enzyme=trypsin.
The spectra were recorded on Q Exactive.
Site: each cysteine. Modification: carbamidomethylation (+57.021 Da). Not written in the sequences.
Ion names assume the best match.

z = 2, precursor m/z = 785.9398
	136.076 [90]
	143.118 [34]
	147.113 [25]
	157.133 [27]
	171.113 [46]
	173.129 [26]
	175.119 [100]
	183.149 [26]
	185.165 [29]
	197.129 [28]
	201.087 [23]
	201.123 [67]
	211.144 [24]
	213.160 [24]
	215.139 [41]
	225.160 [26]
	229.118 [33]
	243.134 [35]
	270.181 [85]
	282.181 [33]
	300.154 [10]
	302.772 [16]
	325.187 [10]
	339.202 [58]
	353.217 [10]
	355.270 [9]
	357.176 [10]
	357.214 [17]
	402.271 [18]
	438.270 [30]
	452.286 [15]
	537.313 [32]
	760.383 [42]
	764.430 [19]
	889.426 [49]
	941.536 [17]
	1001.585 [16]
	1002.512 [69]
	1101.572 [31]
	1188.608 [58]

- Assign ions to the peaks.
  147.113 → y1 +K
402.271 → y4 +ALA
760.383 → y8
889.426 → y9 +E
1002.512 → y10 +I
1101.572 → y11 +V
1188.608 → y12 +S
171.113 → b2 +IG
270.181 → b3 +V
201.123 → y2-NH3
452.286 → b5-H2O
143.118 → a2
300.154 → IEG internal
357.176 → IEGG internal
357.214 → GVIS internal

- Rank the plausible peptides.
  IGVISVIEGGDEALAK
Conf.: 0.99
Competing matches: none

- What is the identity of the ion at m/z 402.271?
  The ion y4 accounts for m/z 402.271: the last 4 residues (ALAK), charge 1+.